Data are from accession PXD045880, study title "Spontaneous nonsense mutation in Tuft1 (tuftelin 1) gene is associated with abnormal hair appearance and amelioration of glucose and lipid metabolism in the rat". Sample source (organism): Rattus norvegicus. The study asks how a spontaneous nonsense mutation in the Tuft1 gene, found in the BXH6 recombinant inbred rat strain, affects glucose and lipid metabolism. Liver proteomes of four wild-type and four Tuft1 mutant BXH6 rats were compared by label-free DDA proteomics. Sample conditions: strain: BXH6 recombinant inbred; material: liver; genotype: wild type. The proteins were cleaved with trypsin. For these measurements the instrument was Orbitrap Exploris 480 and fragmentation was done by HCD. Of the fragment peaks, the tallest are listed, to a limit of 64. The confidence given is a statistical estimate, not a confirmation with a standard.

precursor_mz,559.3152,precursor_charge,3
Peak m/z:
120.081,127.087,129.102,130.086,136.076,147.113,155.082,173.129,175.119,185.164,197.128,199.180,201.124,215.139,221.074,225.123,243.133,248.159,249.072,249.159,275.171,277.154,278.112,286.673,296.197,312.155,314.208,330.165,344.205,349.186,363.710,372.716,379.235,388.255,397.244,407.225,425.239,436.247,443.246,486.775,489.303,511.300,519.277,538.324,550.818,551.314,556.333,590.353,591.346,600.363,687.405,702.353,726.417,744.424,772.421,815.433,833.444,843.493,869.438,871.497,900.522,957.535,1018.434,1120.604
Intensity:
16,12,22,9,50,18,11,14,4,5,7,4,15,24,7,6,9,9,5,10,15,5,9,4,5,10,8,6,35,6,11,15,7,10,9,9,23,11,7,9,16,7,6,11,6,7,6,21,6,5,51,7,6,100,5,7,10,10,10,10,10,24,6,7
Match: ELSILYGGVGPTTIGAK (99%)
Molecular formula: C76H126N18O24 | Monoisotopic mass: 1674.9192 Da | Matched intensity: 76% | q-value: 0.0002 | Source protein: Aldehyde oxidase 1 (Aox1, Q9Z0U5) | Position in protein: 457-473 | Species: Rattus norvegicus | Measured neutral mass: 1674.924 Da | Order not shown by the fragments: E1-L2, G15-A16
Assignments:
- int(GP-CO), 127.087
- y(1)-H2O, 129.102
- y(1)-NH3, 130.086
- imm Y, 136.076
- y(1), 147.113
- int(GP), 155.082
- y(2)-NH3, 201.124
- a(2), 215.139
- b(2)-H2O, 225.123
- b(2), 243.133
- int(LY-CO), 249.159
- y(3), 275.171
- int(LY), 277.154
- int(YGG), 278.112
- y(6)-H2O++, 286.673
- int(LSI-H2O), 296.197
- b(3)-H2O, 312.155
- int(LSI), 314.208
- b(3), 330.165
- y(7)++, 344.205
- y(8)-H2O++, 363.710
- y(8)++, 372.716
- y(4), 388.255
- b(4)-H2O, 425.239
- b(4), 443.246
- y(5), 489.303
- b(5)-H2O, 538.324
- b(5), 556.333
- y(6), 590.353
- y(7), 687.405
- y(8)-H2O, 726.417
- y(8), 744.424
- b(8)-H2O, 815.433
- b(8), 833.444
- y(9), 843.493
- y(10), 900.522
- y(11), 957.535
- y(12), 1120.604